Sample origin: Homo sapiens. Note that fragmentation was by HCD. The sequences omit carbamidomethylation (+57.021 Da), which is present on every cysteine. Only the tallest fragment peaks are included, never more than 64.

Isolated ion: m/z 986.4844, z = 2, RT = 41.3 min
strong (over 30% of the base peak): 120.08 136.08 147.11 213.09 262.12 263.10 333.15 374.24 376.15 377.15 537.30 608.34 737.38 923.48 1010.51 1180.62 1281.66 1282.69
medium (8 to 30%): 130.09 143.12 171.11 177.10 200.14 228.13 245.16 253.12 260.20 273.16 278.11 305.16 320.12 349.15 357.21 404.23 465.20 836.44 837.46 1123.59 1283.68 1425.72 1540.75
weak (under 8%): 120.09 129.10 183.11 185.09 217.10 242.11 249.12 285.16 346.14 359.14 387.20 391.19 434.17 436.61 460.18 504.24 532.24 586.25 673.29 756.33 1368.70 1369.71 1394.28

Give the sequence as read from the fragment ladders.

The neutral mass is 1970.954 Da for the 2+ precursor at m/z 986.4844.

y series, C-terminal residue first, counted from water plus a proton (19.018):
y1 147.11: +128.09 = K
y2 260.20: +113.09 = L/I
y3 374.24: +114.04 = N
y4 537.30: +163.06 = Y
y5 608.34: +71.04 = A
y6 737.38: +129.04 = E
y7 836.44: +99.06 = V
y8 923.48: +87.04 = S
y9 1010.51: +87.03 = S
y10 1123.59: +113.08 = L/I
y11 1180.62: +57.03 = G
y12 1281.66: +101.04 = T
y13 1368.70: +87.04 = S
y14 1425.72: +57.02 = G
y15 1540.75: +115.03 = D
Taking the last y ion from MH+ leaves 431.21 = an unassigned stretch

Beginning at a proton (1.007), read the b ions from the N-terminus:
b2 171.11: +170.10 = a gap consistent with A + V, or G + L/I
b3 228.13: +57.02 = G
b4 285.16: +57.03 = G

Joining the ladders at b 285.16 and y 1540.75: 147.06 = F

Putting the steps together: [170.10]GGFDGSTGLSSVEAYNLK. This is not a full sequence. Any L could be I.

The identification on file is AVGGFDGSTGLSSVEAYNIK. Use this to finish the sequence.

Gap 170.10 -> AV (170.106)
Whole peptide: calculated 1970.959 Da, measured 1970.954.

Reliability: 99%
Fragment matches:
y1 147.11
y2 260.20
y3 374.24
y4 537.30
y5 608.34
y6 737.38
y7 836.44
y8 923.48
y9 1010.51
y10 1123.59
y11 1180.62
y12 1281.66
y13 1368.70
y14 1425.72
y15 1540.75
b2 171.11
b3 228.13
b4 285.16
y1-H2O 129.10
y1-NH3 130.09
y3-NH3 357.21
b8-H2O 673.29
a2 143.12
a3 200.14
internal-GGF 262.12
internal-FD 263.10
internal-YN 278.11
internal-GFD 320.12
internal-AYN 349.15
internal-GGFD 377.15
internal-YNI 391.19
immonium F 120.08
immonium Y 136.08
y13 iso1 1369.71